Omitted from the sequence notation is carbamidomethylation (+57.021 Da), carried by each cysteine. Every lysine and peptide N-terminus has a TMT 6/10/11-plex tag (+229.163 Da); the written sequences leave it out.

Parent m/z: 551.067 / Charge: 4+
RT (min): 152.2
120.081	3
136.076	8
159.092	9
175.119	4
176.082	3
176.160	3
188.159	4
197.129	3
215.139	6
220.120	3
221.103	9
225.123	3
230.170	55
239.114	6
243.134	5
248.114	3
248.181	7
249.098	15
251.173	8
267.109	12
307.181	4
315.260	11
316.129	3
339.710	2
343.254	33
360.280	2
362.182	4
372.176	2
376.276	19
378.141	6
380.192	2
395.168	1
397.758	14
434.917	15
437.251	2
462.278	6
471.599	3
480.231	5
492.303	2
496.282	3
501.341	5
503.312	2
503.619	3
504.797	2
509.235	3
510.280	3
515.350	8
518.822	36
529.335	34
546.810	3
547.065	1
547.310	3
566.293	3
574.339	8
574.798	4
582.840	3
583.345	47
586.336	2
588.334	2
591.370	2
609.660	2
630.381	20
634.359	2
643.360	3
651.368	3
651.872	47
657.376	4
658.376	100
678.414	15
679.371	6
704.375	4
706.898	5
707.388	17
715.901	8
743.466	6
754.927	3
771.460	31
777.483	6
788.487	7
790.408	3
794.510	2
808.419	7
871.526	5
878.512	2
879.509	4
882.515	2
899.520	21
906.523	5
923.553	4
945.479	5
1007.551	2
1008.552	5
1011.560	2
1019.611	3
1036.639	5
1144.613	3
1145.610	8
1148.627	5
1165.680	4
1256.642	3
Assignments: immonium Y = 136.076, immonium W = 159.092, internal EL-CO = 215.139, internal EL-H2O = 225.123, cleaved tag = 230.170, internal HE-CO = 239.114, internal EL = 243.134, internal HE-H2O = 249.098, internal HE = 267.109, a1+ = 315.260, internal WE = 316.129, y3-NH3++ = 339.710, b1+ = 343.254, internal HEI-H2O = 362.182, internal EIE = 372.176, y1+ = 376.276, internal HEI = 380.192, internal QHE = 395.168, y4++ = 397.758, y8+++ = 434.917, y5++ = 462.278, a2+ = 501.341, internal HEIE = 509.235, b6-NH3++ = 510.280, y2-NH3+ = 515.350, y6++ = 518.822, b2+ = 529.335, precursor-NH3++++ = 546.810, precursor-NH3++++ isotope = 547.065, y7-H2O++ = 574.339, b7-NH3++ = 574.798, y7++ = 583.345, a3+ = 630.381, y8-NH3++ = 643.360, y8++ = 651.872, b3+ = 658.376, y3-NH3+ = 678.414, b9++ = 704.375, y9-H2O++ = 706.898, y9-NH3++ = 707.388, y9++ = 715.901, a4+ = 743.466, b4+ = 771.460, y4-NH3+ = 777.483, y4+ = 794.510, a5+ = 871.526, b5+ = 899.520, y5-NH3+ = 906.523, y5+ = 923.553, y6-NH3+ = 1019.611, y6+ = 1036.639, y7+ = 1165.680
Best hit: LWELQHEIEVYRK
P(correct): 99%
Modifications: only the fixed ones
Theoretical neutral mass: 2200.2410 Da
Intensity explained: 79%
Cleavages seen: 10 of 12
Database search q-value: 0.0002
Protein: Fatty-acid amide hydrolase 1 (FAAH, O00519)
Position in protein: 444-456
Taxon: Homo sapiens
Measured neutral mass: 2200.239 Da
Residues whose order the peaks leave open: V10-R12

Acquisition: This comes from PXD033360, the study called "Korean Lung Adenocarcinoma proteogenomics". The sample comes from Homo sapiens. Experimental condition: material: lung tissue; clinical group: never-smoker lung adenocarcinoma without EGFR or ALK alteration; extract: tryptic peptides, high-pH reversed-phase fraction, global proteome; fraction: 9. Peptides were generated by digestion with trypsin. Data were collected with HCD fragmentation on Q Exactive.